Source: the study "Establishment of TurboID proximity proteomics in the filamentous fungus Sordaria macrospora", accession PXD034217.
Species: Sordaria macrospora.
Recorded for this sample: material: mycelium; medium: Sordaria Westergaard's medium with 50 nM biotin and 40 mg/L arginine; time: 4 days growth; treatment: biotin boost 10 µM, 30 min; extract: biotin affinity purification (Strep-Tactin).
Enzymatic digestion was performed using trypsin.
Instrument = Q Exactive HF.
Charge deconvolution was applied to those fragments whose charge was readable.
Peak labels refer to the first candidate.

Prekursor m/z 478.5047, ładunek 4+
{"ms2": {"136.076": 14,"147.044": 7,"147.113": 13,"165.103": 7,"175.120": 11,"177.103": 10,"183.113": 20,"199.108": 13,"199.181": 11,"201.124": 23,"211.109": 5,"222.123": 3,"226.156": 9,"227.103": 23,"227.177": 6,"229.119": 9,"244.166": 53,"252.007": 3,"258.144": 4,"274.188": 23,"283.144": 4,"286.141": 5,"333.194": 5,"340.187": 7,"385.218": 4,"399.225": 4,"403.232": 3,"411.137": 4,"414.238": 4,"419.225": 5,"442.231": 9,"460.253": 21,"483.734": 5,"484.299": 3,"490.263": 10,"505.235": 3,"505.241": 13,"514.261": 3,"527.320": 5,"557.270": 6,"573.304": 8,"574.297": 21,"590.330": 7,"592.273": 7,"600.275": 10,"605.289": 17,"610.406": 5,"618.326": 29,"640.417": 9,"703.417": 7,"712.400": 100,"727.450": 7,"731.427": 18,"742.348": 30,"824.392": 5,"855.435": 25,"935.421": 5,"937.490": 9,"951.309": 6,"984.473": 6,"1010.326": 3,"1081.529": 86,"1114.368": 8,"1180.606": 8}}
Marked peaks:
* 1081.529 = y10
* 742.348 = y7
* 618.326 = b5
* 855.435 = y8
* 605.289 = y6
* 147.113 = y1
* 505.241 = b4
* 177.103 = a1
* 490.263 = y5
* 1180.606 = y11
* 340.187 = internal PEL
* 590.330 = a5
* 592.273 = internal PELHD
* 984.473 = y9
* 286.141 = internal GDI
* 333.194 = b2
* 483.734 = y9-18^2
* 419.225 = y4
* 399.225 = internal GDII
* 414.238 = internal KGDI
* 258.144 = y2-17
Peptide: (cam)-FKGDIIVPELHDASGQK (50%) / FK(cam)GDIIVPELHDASGQK (15%) / FKGD(cam)IIVPELHDASGQK (10%)